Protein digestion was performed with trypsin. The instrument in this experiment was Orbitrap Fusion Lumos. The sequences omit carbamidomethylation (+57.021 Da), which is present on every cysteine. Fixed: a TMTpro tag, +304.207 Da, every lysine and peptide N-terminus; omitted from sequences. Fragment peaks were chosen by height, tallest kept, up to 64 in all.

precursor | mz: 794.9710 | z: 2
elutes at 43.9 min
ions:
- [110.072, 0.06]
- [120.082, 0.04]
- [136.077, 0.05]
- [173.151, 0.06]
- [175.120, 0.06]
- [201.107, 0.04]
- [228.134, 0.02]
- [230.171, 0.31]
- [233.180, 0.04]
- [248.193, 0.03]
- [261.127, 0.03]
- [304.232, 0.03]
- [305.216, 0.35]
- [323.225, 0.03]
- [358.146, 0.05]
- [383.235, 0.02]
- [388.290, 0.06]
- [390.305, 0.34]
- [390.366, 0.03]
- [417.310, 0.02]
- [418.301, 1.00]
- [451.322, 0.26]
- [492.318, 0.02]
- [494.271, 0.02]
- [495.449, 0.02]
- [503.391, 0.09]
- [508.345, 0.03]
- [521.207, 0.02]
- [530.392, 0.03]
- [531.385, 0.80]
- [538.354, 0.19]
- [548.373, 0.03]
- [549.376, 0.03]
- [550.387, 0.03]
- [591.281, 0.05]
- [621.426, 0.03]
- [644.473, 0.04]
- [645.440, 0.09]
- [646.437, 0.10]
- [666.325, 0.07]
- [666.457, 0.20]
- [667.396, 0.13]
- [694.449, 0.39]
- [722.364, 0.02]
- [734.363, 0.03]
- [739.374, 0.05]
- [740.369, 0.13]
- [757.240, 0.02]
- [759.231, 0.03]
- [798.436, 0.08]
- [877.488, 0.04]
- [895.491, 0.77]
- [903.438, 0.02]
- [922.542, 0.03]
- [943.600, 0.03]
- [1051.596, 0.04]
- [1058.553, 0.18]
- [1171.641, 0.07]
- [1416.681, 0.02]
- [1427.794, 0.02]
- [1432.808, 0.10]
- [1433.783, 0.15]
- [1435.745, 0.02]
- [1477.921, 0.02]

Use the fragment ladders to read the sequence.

Precursor m/z 794.9710 at 2+ works out to 1587.927 Da neutral mass.

y ions in order from the C-terminus, measured from water plus a proton (19.018):
y1 451.322: +432.304 = K(+304.21)
y2 538.354: +87.032 = S
y3 667.396: +129.042 = E
y4 798.436: +131.040 = M
y5 895.491: +97.055 = P
y6 1058.553: +163.062 = Y
y7 1171.641: +113.088 = L/I
Difference between MH+ and the last y ion: 417.29 = L/I with the terminal +304.21

Beginning at a proton (1.007), read the b ions from the N-terminus:
b1 418.301: +417.294 = L/I with the terminal +304.21
b2 531.385: +113.084 = L/I
b3 694.449: +163.064 = Y
b5 922.542: +228.093 = a gap consistent with D + L/I, or E + V, or M + P, or N + N
Whole peptide (MH+, less water) minus the last b ion: 648.38 = unidentified residues

Peptide matched to the spectrum: LLYPMESK, computed mass 1587.919 Da. Caveat: nothing in these steps tells L from I.

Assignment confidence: 99%
Fragment ions: imm(Y) (136.077); YP internal (261.127); tag ion (305.216); PME internal (358.146); a1 (390.305); b1 (418.301); y1 (451.322); a2 (503.391); YPME internal (521.207); b2 (531.385); y2 (538.354); a3 (666.457); y3 (667.396); b3 (694.449); y4 (798.436); y5-H2O (877.488); y5 (895.491); b5 (922.542); y6 (1058.553); y7 (1171.641)